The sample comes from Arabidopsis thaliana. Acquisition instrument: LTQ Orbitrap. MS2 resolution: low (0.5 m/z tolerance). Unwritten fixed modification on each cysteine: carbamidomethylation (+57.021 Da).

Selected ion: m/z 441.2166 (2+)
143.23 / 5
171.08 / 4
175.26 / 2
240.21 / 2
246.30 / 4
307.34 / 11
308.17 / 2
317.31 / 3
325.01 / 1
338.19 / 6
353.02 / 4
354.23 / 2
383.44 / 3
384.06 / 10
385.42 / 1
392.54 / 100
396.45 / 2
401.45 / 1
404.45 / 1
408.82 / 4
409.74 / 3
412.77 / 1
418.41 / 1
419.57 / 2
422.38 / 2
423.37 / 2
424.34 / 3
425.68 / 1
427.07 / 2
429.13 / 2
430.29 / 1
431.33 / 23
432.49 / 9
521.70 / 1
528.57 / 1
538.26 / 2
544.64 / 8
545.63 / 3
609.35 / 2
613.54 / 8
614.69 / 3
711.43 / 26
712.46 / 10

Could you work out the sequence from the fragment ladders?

The 2+ precursor ion, m/z 441.2166, has neutral mass 880.419 Da.

y series, reading in from the C-terminus, initial value water plus a proton (19.018):
y1 175.26: +156.24 = R
y2 246.30: +71.04 = A
y3 317.31: +71.01 = A
y4 431.33: +114.02 = N
y? 711.43: +280.10 = residues not identified by this step
From the end of the y ladder to the whole peptide (MH+): 170.00 = a gap (could be A + V, or G + L/I, in either order)

From a start of one proton (1.007), the b ions read from the N-terminal end:
b2 171.08: +170.07 = a gap (could be A + V, or G + L/I, in either order)
b? 338.19: +167.11 = residues not identified by this step

Between the cleavages of b 338.19 and y 431.33, by the precursor mass: 112.91 = L/I

Together the steps give [gap 170.07][gap 167.11]LNAAR, with each open stretch written as its mass. Each L may be isoleucine.

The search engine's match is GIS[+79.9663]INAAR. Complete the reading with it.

170.07 = GI (calculated 170.106)
167.11 = S[+79.9663] (calculated 166.998)
Peptide mass: 880.417 Da (calculated).

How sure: confident
Peak identities: 175.26: y1 | 246.30: y2 | 317.31: y3 | 431.33: y4 | 711.43: y6 | 171.08: b2 | 338.19: b3 | 613.54: y6-H3PO4 | 307.34: y6-H3PO4 2+ | 240.21: b3-H3PO4 | 538.26: b6-H3PO4 | 609.35: b7-H3PO4 | 143.23: a2 | 392.54: precursor-H3PO4 2+ | 614.69: y6-H3PO4 isotope | 712.46: y6 isotope